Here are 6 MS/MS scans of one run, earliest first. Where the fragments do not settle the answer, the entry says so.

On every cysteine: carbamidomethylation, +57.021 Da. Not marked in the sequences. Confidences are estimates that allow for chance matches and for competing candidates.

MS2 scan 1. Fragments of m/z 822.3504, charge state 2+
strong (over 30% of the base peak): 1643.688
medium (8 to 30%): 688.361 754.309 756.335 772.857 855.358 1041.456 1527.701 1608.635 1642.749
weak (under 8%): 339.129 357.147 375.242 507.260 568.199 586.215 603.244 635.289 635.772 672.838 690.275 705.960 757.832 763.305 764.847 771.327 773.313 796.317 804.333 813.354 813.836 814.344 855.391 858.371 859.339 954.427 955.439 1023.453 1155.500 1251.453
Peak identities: 357.15 -> b4-H2O, 375.24 -> y3, 586.22 -> b6-NH3, 603.24 -> b6, 635.29 -> y11²⁺, 688.36 -> y6, 690.28 -> b7, 757.83 -> y14²⁺, 771.33 -> b8-H2O, 813.35 -> p-H2O²⁺, 813.84 -> p-NH3²⁺, 814.34 -> p-NH3²⁺ 13C, 855.36 -> y7, 858.37 -> b9-H3PO4, 954.43 -> y8, 955.44 -> y8 13C, 1023.45 -> y9-H2O, 1041.46 -> y9, 1155.50 -> y10, 1251.45 -> b12-H2O, 1643.69 -> p
Assignment: ESSANNSVS[Phospho]PSESLR, probability 0.99

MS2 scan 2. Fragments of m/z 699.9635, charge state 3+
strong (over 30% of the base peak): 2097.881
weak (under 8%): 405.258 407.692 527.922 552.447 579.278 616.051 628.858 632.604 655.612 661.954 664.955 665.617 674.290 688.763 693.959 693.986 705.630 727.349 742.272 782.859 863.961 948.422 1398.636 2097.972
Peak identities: 693.96 -> p-H2O³⁺, 727.35 -> y12²⁺, 782.86 -> y13-NH3²⁺, 948.42 -> y15²⁺, 2097.88 -> p
Assignment: DSAY[Phospho]QSITHY[Phospho]RPVSASR, probability 0.25; else DSAY[Phospho]QSITHYRPVS[Phospho]ASR, probability 0.10; else DSAY[Phospho]QSITHYRPVSAS[Phospho]R, probability 0.10; else DSAY[Phospho]QS[Phospho]ITHYRPVSASR, probability 0.05; else another sequence or form, probability 0.50
The site of the modification is ambiguous.

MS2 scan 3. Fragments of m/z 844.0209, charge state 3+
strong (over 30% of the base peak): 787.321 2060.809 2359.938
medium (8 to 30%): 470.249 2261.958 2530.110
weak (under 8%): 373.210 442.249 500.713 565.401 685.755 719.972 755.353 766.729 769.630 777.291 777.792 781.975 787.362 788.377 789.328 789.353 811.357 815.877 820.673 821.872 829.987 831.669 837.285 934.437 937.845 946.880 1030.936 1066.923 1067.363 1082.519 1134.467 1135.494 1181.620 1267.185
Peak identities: 442.25 -> a5, 470.25 -> b5, 500.71 -> y8²⁺, 787.32 -> y22³⁺, 811.36 -> p-H3PO4³⁺, 937.85 -> y17-H2O²⁺, 946.88 -> y17²⁺, 2060.81 -> y19, 2261.96 -> y22-H3PO4, 2359.94 -> y22
Assignment: AVPMAPAPAS[Phospho]PGSSNDSSARS[Phospho]QER, probability 0.15; else AVPMAPAPAS[Phospho]PGSSNDS[Phospho]SARSQER, probability 0.10; else AVPMAPAPAS[Phospho]PGSSNDSS[Phospho]ARSQER, probability 0.10; else another sequence or form, probability 0.65
The site of the modification is ambiguous.

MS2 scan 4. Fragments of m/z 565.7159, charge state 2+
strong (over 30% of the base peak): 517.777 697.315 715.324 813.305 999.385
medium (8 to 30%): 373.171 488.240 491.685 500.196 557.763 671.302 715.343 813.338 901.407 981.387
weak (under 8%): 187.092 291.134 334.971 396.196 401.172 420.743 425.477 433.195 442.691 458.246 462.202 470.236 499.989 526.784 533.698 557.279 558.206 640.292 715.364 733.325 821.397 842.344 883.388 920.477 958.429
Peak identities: 373.17 -> y3-H2O, 488.24 -> y4, 491.69 -> y8-NH3²⁺, 500.20 -> y8²⁺, 715.32 -> y7-H3PO4, 813.31 -> y7, 901.41 -> y8-H3PO4, 981.39 -> y8-H2O, 999.39 -> y8
Assignment: MWGTS[Phospho]PEDK, probability 0.65; else MWGT[Phospho]SPEDK, probability 0.25
The site of the modification is ambiguous.

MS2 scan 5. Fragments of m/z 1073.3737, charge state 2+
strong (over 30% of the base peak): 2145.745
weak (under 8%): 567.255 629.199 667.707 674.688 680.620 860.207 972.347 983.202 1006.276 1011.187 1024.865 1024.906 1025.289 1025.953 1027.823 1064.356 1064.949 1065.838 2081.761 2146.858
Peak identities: 567.26 -> y5, 629.20 -> b6, 1064.36 -> p-H2O²⁺, 2145.75 -> p
Assignment: GGHM[Oxidation]DDGGY[Phospho]SMNFNMSSSR, probability 0.30; else GGHM[Oxidation]DDGGYS[Phospho]MNFNMSSSR, probability 0.25; else another sequence or form, probability 0.45
The site of the modification is ambiguous.

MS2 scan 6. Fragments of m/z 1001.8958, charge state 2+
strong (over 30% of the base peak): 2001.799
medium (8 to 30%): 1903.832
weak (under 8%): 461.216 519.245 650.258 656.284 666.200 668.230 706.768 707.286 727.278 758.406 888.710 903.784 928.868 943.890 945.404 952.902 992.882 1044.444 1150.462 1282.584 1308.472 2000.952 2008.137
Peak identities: 952.90 -> p-H3PO4²⁺, 992.88 -> p-H2O²⁺, 1308.47 -> y11
Assignment: FPTDYASTSEDEFGS[Phospho]NR, probability 0.25; else FPTDYASTS[Phospho]EDEFGSNR, probability 0.15; else FPTDYAS[Phospho]TSEDEFGSNR, probability 0.10; else FPTDYAST[Phospho]SEDEFGSNR, probability 0.10; else another sequence or form, probability 0.40
The site of the modification is ambiguous.

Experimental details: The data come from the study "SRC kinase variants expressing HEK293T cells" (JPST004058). Sample species: Homo sapiens. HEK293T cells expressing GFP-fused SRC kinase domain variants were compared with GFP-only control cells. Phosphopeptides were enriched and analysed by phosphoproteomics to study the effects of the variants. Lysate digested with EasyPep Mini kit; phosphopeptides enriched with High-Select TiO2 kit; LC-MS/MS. Sample conditions: strain: HEK293T; material: cell lysate; extract: TiO2 phosphopeptide enrichment. The proteins underwent trypsin digestion.